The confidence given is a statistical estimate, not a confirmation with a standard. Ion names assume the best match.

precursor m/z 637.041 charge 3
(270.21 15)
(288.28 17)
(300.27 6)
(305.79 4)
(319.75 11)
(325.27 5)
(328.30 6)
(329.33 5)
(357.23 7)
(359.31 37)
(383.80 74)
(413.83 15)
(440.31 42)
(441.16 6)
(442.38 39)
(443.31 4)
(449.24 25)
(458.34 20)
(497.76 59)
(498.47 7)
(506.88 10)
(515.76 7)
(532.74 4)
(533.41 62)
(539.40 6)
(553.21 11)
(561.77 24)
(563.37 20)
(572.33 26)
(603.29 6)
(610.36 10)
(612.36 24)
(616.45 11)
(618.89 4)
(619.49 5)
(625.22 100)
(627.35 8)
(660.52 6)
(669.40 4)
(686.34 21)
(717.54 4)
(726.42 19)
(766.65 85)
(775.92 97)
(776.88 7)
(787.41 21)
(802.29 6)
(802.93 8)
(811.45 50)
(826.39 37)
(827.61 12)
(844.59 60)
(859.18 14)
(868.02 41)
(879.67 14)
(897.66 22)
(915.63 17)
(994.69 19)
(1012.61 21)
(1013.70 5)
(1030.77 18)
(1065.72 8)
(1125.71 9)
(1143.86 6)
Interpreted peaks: b13^2+ 775.92 | b5 766.65 | b8^2+ 533.41 | y8 844.59 | b14^2+ 811.45 | y4-H2O or b6^2+ 440.31 | b15^2+ 868.02 | b2 442.38 | y3 359.31 | y5 or y11^2+ 572.33 | b9^2+ 561.77 | b10^2+ 612.36 | y10-H2O 1012.61 | y6 or y13^2+ 686.34 | y7 787.41 | y4 or y9^2+ 458.34 | y11-H2O^2+ 563.37 | b7 994.69 | b12^2+ 726.42 | y10 1030.77 | y2 288.28 | y9 915.63 | y2-H2O or b3^2+ 270.21 | y8-H2O^2+ 413.83 | b15-H2O^2+ 859.18 | b6 879.67 | y10-H2O^2+ 506.88 | b8 1065.72 | y12-H2O^2+ 627.35 | y10^2+ 515.76 | b11-H2O^2+ 660.52 | b3 539.40 | y11 1143.86 | y10-H2O isotope 1013.70 | b2 isotope 443.31 | b12-H2O^2+ 717.54
Putative IDs: {"[TMT6plex]-VLPVQIDAGTNNVALR": "firm, 99%"}
PTMs: a TMT 6/10/11-plex tag on the N-terminus
Bonds covered: 12 of 15
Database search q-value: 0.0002
Protein match: Malic enzyme (PAPYR_8487, A0ABQ8UD51)
Order not shown by the fragments: V1-L2, V4-Q5

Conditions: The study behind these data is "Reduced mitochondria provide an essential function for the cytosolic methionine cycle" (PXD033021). Origin (species): Paratrimastix pyriformis. Recorded for this sample: material: cells; tmt channels: differential centrifugation subcellular fractions (LOPIT). The proteins were cleaved with trypsin. Instrument: Orbitrap Fusion (fragmentation by CID). Low-resolution MS/MS; allow 0.5 m/z on fragment masses.